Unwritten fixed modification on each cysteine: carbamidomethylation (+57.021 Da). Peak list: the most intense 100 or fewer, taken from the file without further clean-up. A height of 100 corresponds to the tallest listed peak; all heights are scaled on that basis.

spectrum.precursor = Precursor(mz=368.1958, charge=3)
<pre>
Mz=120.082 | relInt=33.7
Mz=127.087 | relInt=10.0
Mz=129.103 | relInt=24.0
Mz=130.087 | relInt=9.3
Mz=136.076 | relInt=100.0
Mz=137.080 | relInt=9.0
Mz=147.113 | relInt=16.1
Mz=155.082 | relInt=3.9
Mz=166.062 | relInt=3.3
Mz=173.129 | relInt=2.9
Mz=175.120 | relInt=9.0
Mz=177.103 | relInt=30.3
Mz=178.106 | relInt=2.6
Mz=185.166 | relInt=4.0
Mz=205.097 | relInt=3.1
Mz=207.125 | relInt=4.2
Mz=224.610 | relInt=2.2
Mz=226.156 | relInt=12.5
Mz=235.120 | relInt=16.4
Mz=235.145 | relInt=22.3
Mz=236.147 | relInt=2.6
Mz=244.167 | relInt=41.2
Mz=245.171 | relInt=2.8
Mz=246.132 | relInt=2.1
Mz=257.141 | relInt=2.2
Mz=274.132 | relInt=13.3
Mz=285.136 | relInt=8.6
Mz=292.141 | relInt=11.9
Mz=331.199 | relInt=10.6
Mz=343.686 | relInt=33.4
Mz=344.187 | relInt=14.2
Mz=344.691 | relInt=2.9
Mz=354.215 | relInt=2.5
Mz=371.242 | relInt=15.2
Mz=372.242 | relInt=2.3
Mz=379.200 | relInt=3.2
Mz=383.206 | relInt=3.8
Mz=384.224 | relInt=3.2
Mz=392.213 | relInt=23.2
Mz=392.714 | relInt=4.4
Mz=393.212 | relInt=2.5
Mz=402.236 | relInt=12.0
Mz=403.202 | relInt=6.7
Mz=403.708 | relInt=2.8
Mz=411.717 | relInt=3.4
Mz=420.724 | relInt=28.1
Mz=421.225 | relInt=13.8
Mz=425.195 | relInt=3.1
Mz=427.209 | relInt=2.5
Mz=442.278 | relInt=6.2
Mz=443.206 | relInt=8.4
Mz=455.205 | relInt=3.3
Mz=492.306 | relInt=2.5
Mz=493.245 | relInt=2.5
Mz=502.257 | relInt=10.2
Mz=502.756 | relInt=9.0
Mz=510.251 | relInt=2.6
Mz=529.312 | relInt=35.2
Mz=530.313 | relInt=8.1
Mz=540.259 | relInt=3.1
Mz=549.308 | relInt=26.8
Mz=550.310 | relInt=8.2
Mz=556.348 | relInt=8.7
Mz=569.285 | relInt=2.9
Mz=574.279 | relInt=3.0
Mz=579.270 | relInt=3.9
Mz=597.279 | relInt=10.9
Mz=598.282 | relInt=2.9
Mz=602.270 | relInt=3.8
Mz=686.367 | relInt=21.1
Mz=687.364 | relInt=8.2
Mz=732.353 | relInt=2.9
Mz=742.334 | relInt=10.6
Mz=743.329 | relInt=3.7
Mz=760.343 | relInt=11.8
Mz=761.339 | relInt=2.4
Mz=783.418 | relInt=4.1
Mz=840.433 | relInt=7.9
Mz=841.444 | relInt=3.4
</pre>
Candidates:
1. VYGPHFASPK: 99%
Mods: none
Calculated mass: 1101.5607 Da
Explained intensity: 73%
Protein: Glutathione S-transferase F9 (GSTF9, O80852)
Protein positions: 5-14
Protein's organism: Arabidopsis thaliana
Measured neutral mass: 1101.566 Da
Residues the ladder does not order: none
Fragment matches: 147.113 [y1]; 244.167 [y2]; 331.199 [y3]; 402.236 [y4]; 549.308 [y5]; 686.367 [y6]; 343.686 [y6^2]; 783.418 [y7]; 392.213 [y7^2]; 840.433 [y8]; 420.724 [y8^2]; 502.257 [y9^2]; 129.103 [y1-H2O]; 130.087 [y1-NH3]; 226.156 [y2-H2O]; 384.224 [y4-H2O]; 383.206 [y7-H2O^2]; 411.717 [y8-H2O^2]; 493.245 [y9-H2O^2]; 235.145 [a2]; 127.087 [int. GP-CO]; 155.082 [int. GP]; 207.125 [int. PH-CO]; 235.120 [int. PH]; 257.141 [int. HF-CO]; 285.136 [int. HF]; 292.141 [int. GPH]; 403.202 [int. FASP]; 443.206 [int. HFAS]; 455.205 [int. YGPH]; 540.259 [int. PHFAS]; 120.082 [immonium F]; 136.076 [immonium Y]; 137.080 [immonium Y 13C]; 236.147 [a2 13C]; 245.171 [y2 13C]; 344.187 [y6^2 13C]; 344.691 [y6^2 13C2]; 392.714 [y7^2 13C]; 393.212 [y7^2 13C2]; 421.225 [y8^2 13C]; 502.756 [y9^2 13C]; 550.310 [y5 13C]; 687.364 [y6 13C]; 841.444 [y8 13C]

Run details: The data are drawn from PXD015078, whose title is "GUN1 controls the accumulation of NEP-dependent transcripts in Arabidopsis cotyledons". The biological source of the sample is Arabidopsis thaliana. Sample details: strain: Col-0; genotype: wild type; material: seedlings (cotyledons); treatment: lincomycin; time: 6 days after sowing; extract: soluble protein fraction. The protease here was trypsin. Instrument used: Q Exactive.